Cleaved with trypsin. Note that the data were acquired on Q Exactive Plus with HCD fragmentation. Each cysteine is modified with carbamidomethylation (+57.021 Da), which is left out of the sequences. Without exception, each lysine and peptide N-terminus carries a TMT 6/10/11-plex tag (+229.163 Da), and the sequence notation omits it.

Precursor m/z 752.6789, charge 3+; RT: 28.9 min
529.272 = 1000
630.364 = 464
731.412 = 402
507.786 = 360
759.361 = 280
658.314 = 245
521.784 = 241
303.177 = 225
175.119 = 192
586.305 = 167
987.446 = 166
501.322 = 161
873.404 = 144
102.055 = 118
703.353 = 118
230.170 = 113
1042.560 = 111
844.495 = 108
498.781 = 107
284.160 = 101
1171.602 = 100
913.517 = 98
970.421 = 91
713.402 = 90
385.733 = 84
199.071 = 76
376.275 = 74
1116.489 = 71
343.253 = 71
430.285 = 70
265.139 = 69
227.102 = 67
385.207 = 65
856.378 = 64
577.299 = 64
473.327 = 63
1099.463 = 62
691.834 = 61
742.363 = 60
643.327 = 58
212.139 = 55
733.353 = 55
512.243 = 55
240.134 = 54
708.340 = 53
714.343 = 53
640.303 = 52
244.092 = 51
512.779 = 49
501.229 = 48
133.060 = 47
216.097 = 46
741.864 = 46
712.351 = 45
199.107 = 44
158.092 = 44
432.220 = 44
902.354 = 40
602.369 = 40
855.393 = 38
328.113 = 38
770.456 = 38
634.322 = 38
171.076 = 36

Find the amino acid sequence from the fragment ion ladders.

The precursor at m/z 752.6789 with charge 3+ has a neutral mass of 2255.015 Da.

Reading the y ions from the C-terminus, with water plus a proton (19.018) as the start:
y1 175.119: +156.101 = R
y? 303.177: +128.058 = a gap consistent with Q, or A + G
y? 432.220: +129.043 = E
y? 529.272: +97.052 = P
y? 658.314: +129.042 = E
y? 759.361: +101.047 = T
y? 873.404: +114.043 = N
y? 987.446: +114.042 = N
y? 1116.489: +129.043 = E
What remains between the final y ion and the whole peptide (MH+)? 1139.53 = an unassigned stretch

b ions: N-terminus first, starting mass one proton (1.007):
b1 343.253: +342.246 = L/I with the terminal +229.16
b2 430.285: +87.032 = S
b3 501.322: +71.037 = A
b4 630.364: +129.042 = E
b5 731.412: +101.048 = T
b6 844.495: +113.083 = L/I

The complement of y 1116.489 lies 296.05 from b 844.495: an unassigned stretch

Sequence with mass gaps: LSAETL<296.05>ENNTEPE<128.058>R. Mass does not tell L from I, so L stands for either.

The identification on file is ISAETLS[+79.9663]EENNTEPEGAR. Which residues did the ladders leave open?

296.05: S[+79.9663]E, 296.041 by calculation
128.058: GA, 128.059 by calculation
Peptide mass: 2255.016 Da (calculated).

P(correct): 99%
Ions assigned: 102.055 = immonium E; 158.092 = y1-17; 175.119 = y1; 199.107 = int. EP-28; 216.097 = int. NT; 227.102 = int. EP; 230.170 = whole tag; 244.092 = int. EN; 265.139 = y5^2; 303.177 = y3; 343.253 = b1; 430.285 = b2; 432.220 = y4; 473.327 = a3; 501.322 = b3; 512.243 = y5-17; 529.272 = y5; 602.369 = a4; 630.364 = b4; 640.303 = y6-18; 658.314 = y6; 713.402 = b5-18; 731.412 = b5; 759.361 = y7; 844.495 = b6; 855.393 = y8-18; 856.378 = y8-17; 873.404 = y8; 913.517 = b7-98; 970.421 = y9-17; 987.446 = y9; 1042.560 = b8-98; 1099.463 = y10-17; 1116.489 = y10; 1171.602 = b9-98